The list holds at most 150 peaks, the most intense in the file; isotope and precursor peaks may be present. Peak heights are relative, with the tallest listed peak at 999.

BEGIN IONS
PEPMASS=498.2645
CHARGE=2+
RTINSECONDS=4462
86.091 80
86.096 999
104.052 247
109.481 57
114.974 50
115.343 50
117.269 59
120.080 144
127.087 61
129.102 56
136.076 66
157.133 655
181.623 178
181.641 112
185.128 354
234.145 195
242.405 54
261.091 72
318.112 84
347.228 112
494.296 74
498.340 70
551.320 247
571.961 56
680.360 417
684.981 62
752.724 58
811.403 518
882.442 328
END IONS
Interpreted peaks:
| m/z | ion |
|---|---|
| 234.145 | y2+ |
| 347.228 | y3+ |
| 494.296 | y4+ |
| 551.320 | y5+ |
| 680.360 | y6+ |
| 811.403 | y7+ |
| 882.442 | y8+ |
| 185.128 | b2+ |
| 129.102 | y1-H2O+ |
| 157.133 | a2+ |
| 261.091 | int ME |
| 318.112 | int MEG |
| 86.096 | Imm-L/I |
| 104.052 | Imm-M |
| 120.080 | Imm-F |
Peptide matches: {"LAMEGFLSK": "99%"}
Mods: none; Calculated monoisotopic mass: 994.5158 Da; Measured neutral mass: 994.514 Da

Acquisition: The sample was sourced from Arabidopsis thaliana. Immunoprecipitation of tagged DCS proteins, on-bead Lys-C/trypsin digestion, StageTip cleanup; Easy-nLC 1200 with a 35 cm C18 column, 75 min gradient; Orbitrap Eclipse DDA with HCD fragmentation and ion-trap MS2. The sample: genotype: DCS1 overexpression (YFP tag); treatment: immunoprecipitation bait DCS1 (YFP tag). The proteins underwent trypsin digestion. Method used for fragmentation: HCD.